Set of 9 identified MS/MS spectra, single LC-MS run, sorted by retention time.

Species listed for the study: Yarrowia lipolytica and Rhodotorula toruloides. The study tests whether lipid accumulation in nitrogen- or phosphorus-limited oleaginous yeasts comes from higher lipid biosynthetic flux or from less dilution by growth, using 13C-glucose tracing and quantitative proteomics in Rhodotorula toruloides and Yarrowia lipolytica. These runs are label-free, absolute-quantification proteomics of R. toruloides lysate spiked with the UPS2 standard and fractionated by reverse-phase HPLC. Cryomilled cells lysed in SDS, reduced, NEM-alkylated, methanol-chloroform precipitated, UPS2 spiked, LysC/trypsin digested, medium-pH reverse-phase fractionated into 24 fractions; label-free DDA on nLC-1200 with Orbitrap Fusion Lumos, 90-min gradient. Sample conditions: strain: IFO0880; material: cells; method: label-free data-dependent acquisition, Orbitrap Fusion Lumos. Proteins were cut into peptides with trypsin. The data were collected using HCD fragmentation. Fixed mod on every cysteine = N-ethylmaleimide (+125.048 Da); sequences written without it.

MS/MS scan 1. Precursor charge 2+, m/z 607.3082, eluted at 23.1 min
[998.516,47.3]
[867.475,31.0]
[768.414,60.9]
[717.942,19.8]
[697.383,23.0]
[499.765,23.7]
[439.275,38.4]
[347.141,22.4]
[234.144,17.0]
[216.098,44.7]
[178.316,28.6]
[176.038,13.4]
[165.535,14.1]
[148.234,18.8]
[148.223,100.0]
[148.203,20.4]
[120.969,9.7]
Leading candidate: SQMVANHLASR
How sure: 90%
Theoretical neutral mass: 1212.6033 Da
Source protein: 3-hydroxyisobutyryl-CoA hydrolase (FGENESH: predicted gene_7.106, A0A0K3CH59)
Observed mass: 1212.602 Da
Peak labels:
[998.516,47.3] "y(9)"
[867.475,31.0] "y(8)"
[768.414,60.9] "y(7)"
[717.942,19.8] "?"
[697.383,23.0] "y(6)"
[499.765,23.7] "y(9)^2"
[439.275,38.4] "?"
[347.141,22.4] "b(3)"
[234.144,17.0] "?"
[216.098,44.7] "b(2)"
[178.316,28.6] "?"
[176.038,13.4] "?"
[165.535,14.1] "?"
[148.234,18.8] "?"
[148.223,100.0] "?"
[148.203,20.4] "?"
[120.969,9.7] "?"

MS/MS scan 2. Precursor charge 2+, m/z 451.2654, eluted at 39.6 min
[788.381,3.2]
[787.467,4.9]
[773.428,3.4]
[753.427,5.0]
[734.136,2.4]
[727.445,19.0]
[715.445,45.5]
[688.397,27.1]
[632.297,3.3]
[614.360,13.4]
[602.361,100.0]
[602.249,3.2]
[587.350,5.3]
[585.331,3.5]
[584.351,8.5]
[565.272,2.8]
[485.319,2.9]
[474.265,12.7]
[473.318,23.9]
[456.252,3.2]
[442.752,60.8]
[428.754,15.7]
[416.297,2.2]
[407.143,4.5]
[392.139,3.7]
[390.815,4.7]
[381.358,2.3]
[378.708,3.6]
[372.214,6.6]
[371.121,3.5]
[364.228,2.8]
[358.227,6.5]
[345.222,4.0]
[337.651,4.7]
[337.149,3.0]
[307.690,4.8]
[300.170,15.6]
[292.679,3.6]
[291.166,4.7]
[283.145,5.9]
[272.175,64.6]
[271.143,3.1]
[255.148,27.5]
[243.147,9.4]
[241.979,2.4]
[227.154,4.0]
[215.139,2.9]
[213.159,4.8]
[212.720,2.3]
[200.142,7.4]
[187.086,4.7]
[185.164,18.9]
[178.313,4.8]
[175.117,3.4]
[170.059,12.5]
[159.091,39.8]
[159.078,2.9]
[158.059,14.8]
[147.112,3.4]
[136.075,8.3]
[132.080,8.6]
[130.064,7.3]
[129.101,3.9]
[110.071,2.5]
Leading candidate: WLEGLRK
How sure: 95%
Theoretical neutral mass: 900.5181 Da
Observed mass: 900.516 Da
Peak labels:
[788.381,3.2] "?"
[787.467,4.9] "?"
[773.428,3.4] "?"
[753.427,5.0] "?"
[734.136,2.4] "?"
[727.445,19.0] "?"
[715.445,45.5] "y(6)"
[688.397,27.1] "?"
[632.297,3.3] "?"
[614.360,13.4] "?"
[602.361,100.0] "y(5)"
[602.249,3.2] "?"
[587.350,5.3] "?"
[585.331,3.5] "y(5)-NH3"
[584.351,8.5] "y(5)-H2O"
[565.272,2.8] "?"
[485.319,2.9] "?"
[474.265,12.7] "?"
[473.318,23.9] "y(4)"
[456.252,3.2] "?"
[442.752,60.8] "p-NH3^2"
[428.754,15.7] "?"
[416.297,2.2] "y(3)"
[407.143,4.5] "?"
[392.139,3.7] "?"
[390.815,4.7] "?"
[381.358,2.3] "?"
[378.708,3.6] "?"
[372.214,6.6] "?"
[371.121,3.5] "?"
[364.228,2.8] "?"
[358.227,6.5] "y(6)^2"
[345.222,4.0] "?"
[337.651,4.7] "?"
[337.149,3.0] "?"
[307.690,4.8] "?"
[300.170,15.6] "b(2)"
[292.679,3.6] "y(5)-H2O^2"
[291.166,4.7] "?"
[283.145,5.9] "?"
[272.175,64.6] "a(2)"
[271.143,3.1] "?"
[255.148,27.5] "?"
[243.147,9.4] "?"
[241.979,2.4] "?"
[227.154,4.0] "?"
[215.139,2.9] "?"
[213.159,4.8] "?"
[212.720,2.3] "?"
[200.142,7.4] "?"
[187.086,4.7] "?"
[185.164,18.9] "?"
[178.313,4.8] "?"
[175.117,3.4] "?"
[170.059,12.5] "?"
[159.091,39.8] "immonium W"
[159.078,2.9] "?"
[158.059,14.8] "?"
[147.112,3.4] "y(1)"
[136.075,8.3] "?"
[132.080,8.6] "?"
[130.064,7.3] "?"
[129.101,3.9] "y(1)-H2O"
[110.071,2.5] "?"

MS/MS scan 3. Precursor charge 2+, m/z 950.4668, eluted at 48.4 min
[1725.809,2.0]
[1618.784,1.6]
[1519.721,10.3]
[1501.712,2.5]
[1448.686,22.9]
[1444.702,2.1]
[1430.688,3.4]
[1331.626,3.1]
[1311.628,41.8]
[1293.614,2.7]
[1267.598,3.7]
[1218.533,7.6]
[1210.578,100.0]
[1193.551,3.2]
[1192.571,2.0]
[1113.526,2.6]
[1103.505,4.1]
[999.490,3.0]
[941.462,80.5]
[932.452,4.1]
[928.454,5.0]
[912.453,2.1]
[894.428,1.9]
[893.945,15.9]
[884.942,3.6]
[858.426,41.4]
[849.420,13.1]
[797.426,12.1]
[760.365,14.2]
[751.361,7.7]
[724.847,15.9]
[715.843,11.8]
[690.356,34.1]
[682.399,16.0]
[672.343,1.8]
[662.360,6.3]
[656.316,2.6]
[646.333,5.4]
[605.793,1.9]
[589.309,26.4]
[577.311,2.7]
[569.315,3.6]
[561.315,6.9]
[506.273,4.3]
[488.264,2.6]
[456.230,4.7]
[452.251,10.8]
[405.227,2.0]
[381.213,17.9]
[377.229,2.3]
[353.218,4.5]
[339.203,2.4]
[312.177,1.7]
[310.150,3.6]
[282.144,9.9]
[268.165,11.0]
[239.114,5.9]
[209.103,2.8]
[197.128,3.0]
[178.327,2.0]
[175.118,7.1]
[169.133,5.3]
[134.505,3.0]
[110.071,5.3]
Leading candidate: [Acetyl]-AAPVAHTPNSDDILGSHR
How sure: 99%
Theoretical neutral mass: 1898.9235 Da
Observed mass: 1898.919 Da
Peak labels:
[1725.809,2.0] "b(17)"
[1618.784,1.6] "y(15)"
[1519.721,10.3] "y(14)"
[1501.712,2.5] "?"
[1448.686,22.9] "y(13)"
[1444.702,2.1] "b(14)"
[1430.688,3.4] "?"
[1331.626,3.1] "b(13)"
[1311.628,41.8] "y(12)"
[1293.614,2.7] "y(12)-H2O"
[1267.598,3.7] "?"
[1218.533,7.6] "b(12)"
[1210.578,100.0] "y(11)"
[1193.551,3.2] "y(11)-NH3"
[1192.571,2.0] "y(11)-H2O"
[1113.526,2.6] "y(10)"
[1103.505,4.1] "b(11)"
[999.490,3.0] "y(9)"
[941.462,80.5] "p-H2O^2"
[932.452,4.1] "?"
[928.454,5.0] "?"
[912.453,2.1] "y(8)"
[894.428,1.9] "?"
[893.945,15.9] "y(17)^2"
[884.942,3.6] "y(17)-H2O^2"
[858.426,41.4] "y(16)^2"
[849.420,13.1] "y(16)-H2O^2"
[797.426,12.1] "y(7)"
[760.365,14.2] "y(14)^2"
[751.361,7.7] "b(15)^2"
[724.847,15.9] "y(13)^2"
[715.843,11.8] "y(13)-H2O^2"
[690.356,34.1] "b(7)"
[682.399,16.0] "y(6)"
[672.343,1.8] "b(7)-H2O"
[662.360,6.3] "a(7)"
[656.316,2.6] "y(12)^2"
[646.333,5.4] "?"
[605.793,1.9] "y(11)^2"
[589.309,26.4] "b(6)"
[577.311,2.7] "?"
[569.315,3.6] "y(5)"
[561.315,6.9] "a(6)"
[506.273,4.3] "internal PVAHT"
[488.264,2.6] "?"
[456.230,4.7] "y(4)"
[452.251,10.8] "b(5)"
[405.227,2.0] "internal PVAH"
[381.213,17.9] "b(4)"
[377.229,2.3] "?"
[353.218,4.5] "a(4)"
[339.203,2.4] "internal APVA"
[312.177,1.7] "y(2)"
[310.150,3.6] "internal AHT"
[282.144,9.9] "b(3)"
[268.165,11.0] "internal APV"
[239.114,5.9] "internal HT"
[209.103,2.8] "internal AH"
[197.128,3.0] "internal PV"
[178.327,2.0] "?"
[175.118,7.1] "y(1)"
[169.133,5.3] "internal PV-CO"
[134.505,3.0] "?"
[110.071,5.3] "immonium H"

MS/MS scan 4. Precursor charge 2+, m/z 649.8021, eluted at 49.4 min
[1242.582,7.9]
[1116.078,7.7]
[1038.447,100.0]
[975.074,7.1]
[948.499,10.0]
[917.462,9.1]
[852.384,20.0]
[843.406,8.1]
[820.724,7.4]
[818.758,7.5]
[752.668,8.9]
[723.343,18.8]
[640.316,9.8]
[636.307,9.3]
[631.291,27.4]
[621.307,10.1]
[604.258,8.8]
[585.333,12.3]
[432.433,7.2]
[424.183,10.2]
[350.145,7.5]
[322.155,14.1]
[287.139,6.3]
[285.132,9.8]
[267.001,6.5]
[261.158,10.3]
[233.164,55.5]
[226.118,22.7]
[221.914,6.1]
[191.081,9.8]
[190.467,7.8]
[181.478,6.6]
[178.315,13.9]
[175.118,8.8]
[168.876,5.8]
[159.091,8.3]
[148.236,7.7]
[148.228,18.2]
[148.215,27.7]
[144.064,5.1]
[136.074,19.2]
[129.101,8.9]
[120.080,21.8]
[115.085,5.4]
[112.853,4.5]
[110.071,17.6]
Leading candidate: FIGEESFAGGER
How sure: 90%
Theoretical neutral mass: 1297.5939 Da
Observed mass: 1297.590 Da
Peak labels:
[1242.582,7.9] "?"
[1116.078,7.7] "?"
[1038.447,100.0] "y(10)"
[975.074,7.1] "?"
[948.499,10.0] "?"
[917.462,9.1] "?"
[852.384,20.0] "y(8)"
[843.406,8.1] "?"
[820.724,7.4] "?"
[818.758,7.5] "?"
[752.668,8.9] "?"
[723.343,18.8] "y(7)"
[640.316,9.8] "?"
[636.307,9.3] "y(6)"
[631.291,27.4] "?"
[621.307,10.1] "?"
[604.258,8.8] "?"
[585.333,12.3] "?"
[432.433,7.2] "?"
[424.183,10.2] "?"
[350.145,7.5] "?"
[322.155,14.1] "?"
[287.139,6.3] "y(2)-NH3"
[285.132,9.8] "?"
[267.001,6.5] "?"
[261.158,10.3] "b(2)"
[233.164,55.5] "a(2)"
[226.118,22.7] "?"
[221.914,6.1] "?"
[191.081,9.8] "?"
[190.467,7.8] "?"
[181.478,6.6] "?"
[178.315,13.9] "?"
[175.118,8.8] "y(1)"
[168.876,5.8] "?"
[159.091,8.3] "?"
[148.236,7.7] "?"
[148.228,18.2] "?"
[148.215,27.7] "?"
[144.064,5.1] "?"
[136.074,19.2] "?"
[129.101,8.9] "?"
[120.080,21.8] "immonium F"
[115.085,5.4] "?"
[112.853,4.5] "?"
[110.071,17.6] "?"

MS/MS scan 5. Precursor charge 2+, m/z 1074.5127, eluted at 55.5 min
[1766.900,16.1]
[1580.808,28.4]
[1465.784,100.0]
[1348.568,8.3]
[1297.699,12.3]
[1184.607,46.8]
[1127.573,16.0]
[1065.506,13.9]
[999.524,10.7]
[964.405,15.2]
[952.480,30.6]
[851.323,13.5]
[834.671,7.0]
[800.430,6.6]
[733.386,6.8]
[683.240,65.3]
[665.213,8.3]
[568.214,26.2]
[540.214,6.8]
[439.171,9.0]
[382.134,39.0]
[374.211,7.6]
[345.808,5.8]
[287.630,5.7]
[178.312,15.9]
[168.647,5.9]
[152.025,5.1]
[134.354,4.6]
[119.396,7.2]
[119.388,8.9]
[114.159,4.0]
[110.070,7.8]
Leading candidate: DEHWDPALGGAGAAAGAGAVAAGR
How sure: 90%
Theoretical neutral mass: 2147.0144 Da
Observed mass: 2147.011 Da
Peak labels:
[1766.900,16.1] "y(21)"
[1580.808,28.4] "y(20)"
[1465.784,100.0] "y(19)"
[1348.568,8.3] "b(14)"
[1297.699,12.3] "y(17)"
[1184.607,46.8] "y(16)"
[1127.573,16.0] "y(15)"
[1065.506,13.9] "p-H2O^2"
[999.524,10.7] "y(13)"
[964.405,15.2] "b(8)"
[952.480,30.6] "y(22)^2"
[851.323,13.5] "b(7)"
[834.671,7.0] "?"
[800.430,6.6] "y(10)"
[733.386,6.8] "y(19)^2"
[683.240,65.3] "b(5)"
[665.213,8.3] "?"
[568.214,26.2] "b(4)"
[540.214,6.8] "a(4)"
[439.171,9.0] "internal HWD"
[382.134,39.0] "b(3)"
[374.211,7.6] "y(4)"
[345.808,5.8] "?"
[287.630,5.7] "?"
[178.312,15.9] "?"
[168.647,5.9] "?"
[152.025,5.1] "?"
[134.354,4.6] "?"
[119.396,7.2] "?"
[119.388,8.9] "?"
[114.159,4.0] "?"
[110.070,7.8] "immonium H"

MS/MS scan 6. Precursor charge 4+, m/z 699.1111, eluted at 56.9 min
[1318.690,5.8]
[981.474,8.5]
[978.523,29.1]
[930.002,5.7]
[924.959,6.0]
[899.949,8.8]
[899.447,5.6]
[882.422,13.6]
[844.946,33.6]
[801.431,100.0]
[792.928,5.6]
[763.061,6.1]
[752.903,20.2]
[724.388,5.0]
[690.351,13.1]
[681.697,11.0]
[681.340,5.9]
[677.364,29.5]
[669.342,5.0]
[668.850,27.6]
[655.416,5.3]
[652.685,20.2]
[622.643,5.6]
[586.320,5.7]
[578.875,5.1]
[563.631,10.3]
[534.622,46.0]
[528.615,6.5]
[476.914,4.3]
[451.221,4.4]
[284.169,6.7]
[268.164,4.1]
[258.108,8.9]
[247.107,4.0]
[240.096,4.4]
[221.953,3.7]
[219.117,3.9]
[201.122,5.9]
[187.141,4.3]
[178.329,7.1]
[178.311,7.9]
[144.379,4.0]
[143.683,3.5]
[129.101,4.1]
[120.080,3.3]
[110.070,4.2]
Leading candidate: SSTLTFNSPGLSPGGNTSRPNNPLLHK
How sure: 90%
Theoretical neutral mass: 2792.4206 Da
Observed mass: 2792.415 Da
Peak labels:
[1318.690,5.8] "?"
[981.474,8.5] "?"
[978.523,29.1] "y(19)^2"
[930.002,5.7] "y(18)^2"
[924.959,6.0] "?"
[899.949,8.8] "?"
[899.447,5.6] "?"
[882.422,13.6] "?"
[844.946,33.6] "y(16)^2"
[801.431,100.0] "y(15)^2"
[792.928,5.6] "?"
[763.061,6.1] "?"
[752.903,20.2] "y(14)^2"
[724.388,5.0] "y(13)^2"
[690.351,13.1] "?"
[681.697,11.0] "y(20)^3"
[681.340,5.9] "?"
[677.364,29.5] "?"
[669.342,5.0] "?"
[668.850,27.6] "?"
[655.416,5.3] "?"
[652.685,20.2] "y(19)^3"
[622.643,5.6] "?"
[586.320,5.7] "?"
[578.875,5.1] "?"
[563.631,10.3] "y(16)^3"
[534.622,46.0] "y(15)^3"
[528.615,6.5] "?"
[476.914,4.3] "?"
[451.221,4.4] "?"
[284.169,6.7] "y(2)"
[268.164,4.1] "internal PGL"
[258.108,8.9] "b(3)-H2O"
[247.107,4.0] "?"
[240.096,4.4] "?"
[221.953,3.7] "?"
[219.117,3.9] "?"
[201.122,5.9] "internal LS"
[187.141,4.3] "?"
[178.329,7.1] "?"
[178.311,7.9] "?"
[144.379,4.0] "?"
[143.683,3.5] "?"
[129.101,4.1] "y(1)-H2O"
[120.080,3.3] "immonium F"
[110.070,4.2] "immonium H"

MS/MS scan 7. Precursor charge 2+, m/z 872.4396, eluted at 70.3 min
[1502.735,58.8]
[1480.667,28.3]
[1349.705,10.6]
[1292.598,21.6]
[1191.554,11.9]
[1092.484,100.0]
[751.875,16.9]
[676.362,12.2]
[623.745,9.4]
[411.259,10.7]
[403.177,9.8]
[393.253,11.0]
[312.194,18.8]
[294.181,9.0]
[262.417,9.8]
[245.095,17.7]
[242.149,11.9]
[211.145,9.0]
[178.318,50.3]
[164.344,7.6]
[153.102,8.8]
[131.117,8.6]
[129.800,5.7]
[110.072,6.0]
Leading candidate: LQPLTVPVNTYDCR
How sure: 90%
Theoretical neutral mass: 1742.8662 Da
Observed mass: 1742.865 Da
Peak labels:
[1502.735,58.8] "y(12)"
[1480.667,28.3] "?"
[1349.705,10.6] "?"
[1292.598,21.6] "y(10)"
[1191.554,11.9] "y(9)"
[1092.484,100.0] "y(8)"
[751.875,16.9] "y(12)^2"
[676.362,12.2] "?"
[623.745,9.4] "?"
[411.259,10.7] "internal PLTV"
[403.177,9.8] "y(2)"
[393.253,11.0] "?"
[312.194,18.8] "internal PLT"
[294.181,9.0] "internal PLT-H2O"
[262.417,9.8] "?"
[245.095,17.7] "?"
[242.149,11.9] "b(2)"
[211.145,9.0] "internal PL"
[178.318,50.3] "?"
[164.344,7.6] "?"
[153.102,8.8] "?"
[131.117,8.6] "?"
[129.800,5.7] "?"
[110.072,6.0] "?"

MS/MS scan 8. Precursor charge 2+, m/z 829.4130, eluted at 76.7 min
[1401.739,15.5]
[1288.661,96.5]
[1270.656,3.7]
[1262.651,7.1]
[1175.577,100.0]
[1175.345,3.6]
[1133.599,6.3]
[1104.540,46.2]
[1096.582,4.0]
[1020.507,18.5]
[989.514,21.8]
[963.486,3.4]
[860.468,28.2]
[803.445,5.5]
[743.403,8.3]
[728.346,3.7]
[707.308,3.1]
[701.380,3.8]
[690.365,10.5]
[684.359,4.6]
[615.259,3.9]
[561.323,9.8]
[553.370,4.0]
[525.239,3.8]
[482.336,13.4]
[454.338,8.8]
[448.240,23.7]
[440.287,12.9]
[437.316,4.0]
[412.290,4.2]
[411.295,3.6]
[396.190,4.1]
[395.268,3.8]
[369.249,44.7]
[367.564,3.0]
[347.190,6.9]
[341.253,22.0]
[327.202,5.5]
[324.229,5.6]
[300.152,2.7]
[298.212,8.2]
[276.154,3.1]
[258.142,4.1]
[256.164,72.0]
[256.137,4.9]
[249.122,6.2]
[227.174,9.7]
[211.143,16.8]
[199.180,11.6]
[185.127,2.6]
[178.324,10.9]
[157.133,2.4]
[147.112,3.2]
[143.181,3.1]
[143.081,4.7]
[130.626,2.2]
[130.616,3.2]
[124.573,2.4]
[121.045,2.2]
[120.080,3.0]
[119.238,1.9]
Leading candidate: TFFELGGYGPSVEVR
How sure: 90%
Theoretical neutral mass: 1656.8148 Da
Observed mass: 1656.811 Da
Peak labels:
[1401.739,15.5] "?"
[1288.661,96.5] "?"
[1270.656,3.7] "?"
[1262.651,7.1] "y(12)"
[1175.577,100.0] "?"
[1175.345,3.6] "?"
[1133.599,6.3] "y(11)"
[1104.540,46.2] "?"
[1096.582,4.0] "?"
[1020.507,18.5] "y(10)"
[989.514,21.8] "?"
[963.486,3.4] "y(9)"
[860.468,28.2] "?"
[803.445,5.5] "?"
[743.403,8.3] "y(7)"
[728.346,3.7] "?"
[707.308,3.1] "?"
[701.380,3.8] "?"
[690.365,10.5] "?"
[684.359,4.6] "?"
[615.259,3.9] "?"
[561.323,9.8] "?"
[553.370,4.0] "?"
[525.239,3.8] "b(4)"
[482.336,13.4] "?"
[454.338,8.8] "?"
[448.240,23.7] "?"
[440.287,12.9] "?"
[437.316,4.0] "?"
[412.290,4.2] "?"
[411.295,3.6] "?"
[396.190,4.1] "b(3)"
[395.268,3.8] "?"
[369.249,44.7] "?"
[367.564,3.0] "?"
[347.190,6.9] "?"
[341.253,22.0] "?"
[327.202,5.5] "?"
[324.229,5.6] "?"
[300.152,2.7] "?"
[298.212,8.2] "?"
[276.154,3.1] "?"
[258.142,4.1] "?"
[256.164,72.0] "?"
[256.137,4.9] "?"
[249.122,6.2] "b(2)"
[227.174,9.7] "?"
[211.143,16.8] "?"
[199.180,11.6] "?"
[185.127,2.6] "?"
[178.324,10.9] "?"
[157.133,2.4] "?"
[147.112,3.2] "?"
[143.181,3.1] "?"
[143.081,4.7] "?"
[130.626,2.2] "?"
[130.616,3.2] "?"
[124.573,2.4] "?"
[121.045,2.2] "?"
[120.080,3.0] "immonium F"
[119.238,1.9] "?"

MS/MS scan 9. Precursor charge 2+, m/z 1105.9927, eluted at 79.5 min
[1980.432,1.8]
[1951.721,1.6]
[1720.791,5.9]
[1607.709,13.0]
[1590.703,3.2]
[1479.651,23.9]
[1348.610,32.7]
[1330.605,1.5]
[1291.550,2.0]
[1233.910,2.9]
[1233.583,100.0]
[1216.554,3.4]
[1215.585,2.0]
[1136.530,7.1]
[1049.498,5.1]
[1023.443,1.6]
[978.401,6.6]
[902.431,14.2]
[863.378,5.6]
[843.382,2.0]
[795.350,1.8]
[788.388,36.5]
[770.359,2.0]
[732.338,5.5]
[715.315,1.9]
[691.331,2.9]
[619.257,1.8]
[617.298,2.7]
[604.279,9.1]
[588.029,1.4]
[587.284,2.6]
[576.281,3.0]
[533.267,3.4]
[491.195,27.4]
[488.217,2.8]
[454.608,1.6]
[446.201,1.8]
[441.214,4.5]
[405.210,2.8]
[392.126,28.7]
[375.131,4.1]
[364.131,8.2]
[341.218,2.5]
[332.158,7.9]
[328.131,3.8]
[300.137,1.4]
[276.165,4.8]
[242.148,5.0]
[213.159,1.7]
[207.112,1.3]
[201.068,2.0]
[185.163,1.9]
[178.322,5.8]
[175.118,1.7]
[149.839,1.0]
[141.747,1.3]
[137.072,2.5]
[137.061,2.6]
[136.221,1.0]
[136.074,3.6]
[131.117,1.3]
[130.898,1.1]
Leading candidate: YCVLQMDPSFNPGTQETR
How sure: 99%
Theoretical neutral mass: 2209.9772 Da
Observed mass: 2209.971 Da
Peak labels:
[1980.432,1.8] "?"
[1951.721,1.6] "?"
[1720.791,5.9] "y(15)"
[1607.709,13.0] "y(14)"
[1590.703,3.2] "?"
[1479.651,23.9] "y(13)"
[1348.610,32.7] "y(12)"
[1330.605,1.5] "y(12)-H2O"
[1291.550,2.0] "b(10)-H2O"
[1233.910,2.9] "?"
[1233.583,100.0] "y(11)"
[1216.554,3.4] "y(11)-NH3"
[1215.585,2.0] "?"
[1136.530,7.1] "y(10)"
[1049.498,5.1] "y(9)"
[1023.443,1.6] "?"
[978.401,6.6] "b(7)"
[902.431,14.2] "y(8)"
[863.378,5.6] "b(6)"
[843.382,2.0] "?"
[795.350,1.8] "y(14)-H2O^2"
[788.388,36.5] "y(7)"
[770.359,2.0] "?"
[732.338,5.5] "b(5)"
[715.315,1.9] "b(5)-NH3"
[691.331,2.9] "y(6)"
[619.257,1.8] "?"
[617.298,2.7] "y(11)^2"
[604.279,9.1] "b(4)"
[588.029,1.4] "?"
[587.284,2.6] "?"
[576.281,3.0] "a(4)"
[533.267,3.4] "y(4)"
[491.195,27.4] "b(3)"
[488.217,2.8] "internal LQMD"
[454.608,1.6] "?"
[446.201,1.8] "internal PSFN"
[441.214,4.5] "internal CVL"
[405.210,2.8] "y(3)"
[392.126,28.7] "b(2)"
[375.131,4.1] "internal QMD"
[364.131,8.2] "a(2)"
[341.218,2.5] "internal VLQ"
[332.158,7.9] "internal PSF"
[328.131,3.8] "internal CV"
[300.137,1.4] "internal CV-CO"
[276.165,4.8] "y(2)"
[242.148,5.0] "internal LQ"
[213.159,1.7] "internal VL"
[207.112,1.3] "?"
[201.068,2.0] "?"
[185.163,1.9] "internal VL-CO"
[178.322,5.8] "?"
[175.118,1.7] "y(1)"
[149.839,1.0] "?"
[141.747,1.3] "?"
[137.072,2.5] "?"
[137.061,2.6] "?"
[136.221,1.0] "?"
[136.074,3.6] "immonium Y"
[131.117,1.3] "?"
[130.898,1.1] "?"